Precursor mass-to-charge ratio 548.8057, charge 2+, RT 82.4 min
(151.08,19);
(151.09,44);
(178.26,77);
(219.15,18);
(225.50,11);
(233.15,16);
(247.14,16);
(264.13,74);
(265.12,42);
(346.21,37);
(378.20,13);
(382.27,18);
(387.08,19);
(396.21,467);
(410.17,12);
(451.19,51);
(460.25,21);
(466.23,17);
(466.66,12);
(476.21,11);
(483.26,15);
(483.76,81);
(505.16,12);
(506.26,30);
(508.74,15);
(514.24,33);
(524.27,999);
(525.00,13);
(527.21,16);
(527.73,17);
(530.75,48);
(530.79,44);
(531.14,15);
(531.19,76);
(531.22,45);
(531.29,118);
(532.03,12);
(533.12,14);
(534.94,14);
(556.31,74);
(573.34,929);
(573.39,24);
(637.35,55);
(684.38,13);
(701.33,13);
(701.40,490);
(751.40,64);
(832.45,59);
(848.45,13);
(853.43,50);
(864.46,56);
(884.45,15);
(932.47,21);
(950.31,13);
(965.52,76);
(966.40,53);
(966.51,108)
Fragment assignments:
219.15,a2
233.15,y2
247.14,b2
265.12,int. YT
346.21,b3
378.20,y3-H2O
396.21,y3
460.25,b4
506.26,y4-H2O
524.27,y4
556.31,b5-NH3
573.34,b5
637.35,y5
684.38,b6-NH3
701.40,b6
751.40,y6
832.45,y7-H2O
864.46,b7
965.52,b8
Top hit: VFVNIQYTL
How sure: secure, 99%
Formula: C53H81N11O14; Calculated monoisotopic mass: 1095.5964 Da; Precursor error: +0.4 ppm; Intensity explained: 73%; Backbone bonds with an ion: 7 of 8; Species: Homo sapiens; Neutral mass: 1095.597 Da

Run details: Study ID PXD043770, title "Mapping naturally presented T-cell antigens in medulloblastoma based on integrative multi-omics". Species: Homo sapiens. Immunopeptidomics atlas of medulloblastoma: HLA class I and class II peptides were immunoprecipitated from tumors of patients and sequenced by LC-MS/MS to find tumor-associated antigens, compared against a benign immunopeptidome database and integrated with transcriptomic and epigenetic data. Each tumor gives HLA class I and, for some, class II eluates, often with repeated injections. Recorded for this sample: material: brain tumor tissue; clinical group: medulloblastoma; extract: HLA class I immunoprecipitation (W6/32). These peptides were analyzed without prior protease digestion. Spectra from Orbitrap Fusion Lumos, fragmentation method CID.